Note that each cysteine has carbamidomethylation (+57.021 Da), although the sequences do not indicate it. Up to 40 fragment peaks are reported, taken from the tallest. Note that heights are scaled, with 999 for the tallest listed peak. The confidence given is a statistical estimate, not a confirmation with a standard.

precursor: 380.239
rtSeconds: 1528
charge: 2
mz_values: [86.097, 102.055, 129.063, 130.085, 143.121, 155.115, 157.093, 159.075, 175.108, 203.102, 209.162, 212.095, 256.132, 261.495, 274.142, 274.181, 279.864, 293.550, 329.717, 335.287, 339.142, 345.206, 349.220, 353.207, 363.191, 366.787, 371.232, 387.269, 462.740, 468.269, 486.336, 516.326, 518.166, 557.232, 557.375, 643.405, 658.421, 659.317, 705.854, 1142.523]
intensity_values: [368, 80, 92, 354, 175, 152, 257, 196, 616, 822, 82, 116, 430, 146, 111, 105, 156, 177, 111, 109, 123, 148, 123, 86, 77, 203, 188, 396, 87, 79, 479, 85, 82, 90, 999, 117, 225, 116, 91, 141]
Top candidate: TTAVLVR
Est. probability: 0.95
PTMs: none
Elemental formula: C33H62N10O10
Monoisotopic mass: 758.4650 Da
Bonds covered: 4 of 6
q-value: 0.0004
From protein: Probable bifunctional methylthioribulose-1-phosphate dehydratase/enolase-phosphatase E1 (L484_011320, W9R946)
Neutral mass: 758.463 Da
Ion assignments:
mz,ion
387.269,y(3)
486.336,y(4)
557.375,y(5)
658.421,y(6)
329.717,y(6)^2
203.102,b(2)
274.142,b(3)
256.132,b(3)-18
175.108,a(2)
371.232,precursor-18^2
86.097,imm. L/I

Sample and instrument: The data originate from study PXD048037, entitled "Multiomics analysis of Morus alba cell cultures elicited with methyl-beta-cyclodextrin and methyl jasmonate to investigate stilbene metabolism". Taxonomy: Morus alba. enzyme=trypsin. The spectra come from 6550 iFunnel Q-TOF LC/MS, and fragmentation was by CID.